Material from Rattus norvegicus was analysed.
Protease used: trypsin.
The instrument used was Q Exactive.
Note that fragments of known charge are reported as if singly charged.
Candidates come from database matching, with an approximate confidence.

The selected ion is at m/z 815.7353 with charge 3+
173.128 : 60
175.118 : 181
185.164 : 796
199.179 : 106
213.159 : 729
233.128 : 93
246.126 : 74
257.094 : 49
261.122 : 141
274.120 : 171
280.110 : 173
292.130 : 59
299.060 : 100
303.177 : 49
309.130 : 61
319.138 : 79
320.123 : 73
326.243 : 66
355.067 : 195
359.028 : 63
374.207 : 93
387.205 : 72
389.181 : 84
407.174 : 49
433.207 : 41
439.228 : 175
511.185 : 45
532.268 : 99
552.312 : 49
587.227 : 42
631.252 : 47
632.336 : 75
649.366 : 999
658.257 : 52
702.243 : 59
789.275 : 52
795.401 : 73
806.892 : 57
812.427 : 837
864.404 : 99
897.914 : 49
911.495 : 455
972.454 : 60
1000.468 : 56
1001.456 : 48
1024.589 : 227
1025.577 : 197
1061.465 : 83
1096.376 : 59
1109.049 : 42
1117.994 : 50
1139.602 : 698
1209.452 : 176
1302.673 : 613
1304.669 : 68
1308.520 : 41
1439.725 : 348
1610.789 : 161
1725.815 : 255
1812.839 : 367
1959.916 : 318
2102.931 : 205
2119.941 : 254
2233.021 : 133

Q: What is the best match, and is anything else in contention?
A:
* VLLC(cam)FSN(deam)GNHYDIVYPITYR: 0.98

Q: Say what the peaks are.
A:
* 175.118 = y1
* 185.164 = a2
* 213.159 = b2
* 233.128 = internal-YP-CO
* 246.126 = internal-LC(cam)-CO
* 261.122 = internal-YP
* 274.120 = internal-LC(cam)
* 309.130 = internal-GNH
* 326.243 = b3
* 374.207 = internal-YPI
* 387.205 = internal-LLC(cam)
* 439.228 = y3
* 552.312 = y4
* 632.336 = y5-NH3
* 649.366 = y5
* 795.401 = y6-NH3
* 812.427 = y6
* 897.914 = y15-H2O++
* 911.495 = y7
* 1024.589 = y8
* 1139.602 = y9
* 1302.673 = y10
* 1439.725 = y11
* 1610.789 = y13
* 1725.815 = y14
* 1812.839 = y15
* 1959.916 = y16
* 2102.931 = y17-NH3
* 2119.941 = y17
* 2233.021 = y18

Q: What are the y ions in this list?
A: y1, y3, y4, y5, y6, y7, y8, y9, y10, y11, y13, y14, y15, y16, y17 and y18.

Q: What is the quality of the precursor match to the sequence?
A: Expected m/z 815.7351; deviation +0.2 ppm.